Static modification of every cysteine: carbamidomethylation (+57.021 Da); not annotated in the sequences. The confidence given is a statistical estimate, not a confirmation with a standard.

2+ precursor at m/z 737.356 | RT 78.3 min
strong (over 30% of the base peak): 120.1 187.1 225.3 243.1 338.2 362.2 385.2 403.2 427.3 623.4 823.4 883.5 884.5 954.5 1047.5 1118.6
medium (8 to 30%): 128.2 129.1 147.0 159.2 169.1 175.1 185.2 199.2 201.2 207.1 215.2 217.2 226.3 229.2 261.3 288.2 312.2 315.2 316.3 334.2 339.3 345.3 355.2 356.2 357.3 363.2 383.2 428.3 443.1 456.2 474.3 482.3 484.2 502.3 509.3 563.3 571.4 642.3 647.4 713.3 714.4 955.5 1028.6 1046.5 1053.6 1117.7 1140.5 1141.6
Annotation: imm(F) 120.1, y_1-H2O 129.1, y_1 147.0, a_2 159.2, b_2-H2O 169.1, b_2 187.1, y_2-H2O 243.1, y_2 261.3, b_3 334.2, y_3 362.2, b_4-H2O 403.2, b_5-H2O 502.3, y_4 509.3, y_5 623.4, y_7 823.4, y_8 954.5, y_8 isotope 955.5, y_9 1053.6, y_10 1140.5, y_10 isotope 1141.6
Peptide: EGFSVMSLNFTNK
Match probability: 99%
Modified residues: none
Formula: C65H100N16O21S
Calculated mass: 1472.6970 Da
Share of listed intensity explained: 42%
Backbone bonds with an ion: 10 of 12
Protein: Uncharacterized protein (SPN3US_0099, G5DEJ2)
Precursor neutral mass: 1472.697 Da
Residues whose order the peaks leave open: E1-G2, S7-L8

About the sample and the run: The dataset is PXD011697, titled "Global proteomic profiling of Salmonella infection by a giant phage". Sample organism: Salmonella phage SPN3US. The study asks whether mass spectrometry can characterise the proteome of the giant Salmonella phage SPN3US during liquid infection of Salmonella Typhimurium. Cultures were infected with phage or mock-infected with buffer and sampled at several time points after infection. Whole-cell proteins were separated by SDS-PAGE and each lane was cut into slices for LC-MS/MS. Recorded for this sample: material: cells; medium: M9CA medium with glucose. Digest: trypsin. MS/MS acquired on Orbitrap Fusion Lumos. Fragments were measured at unit resolution, so match them within 0.5 m/z.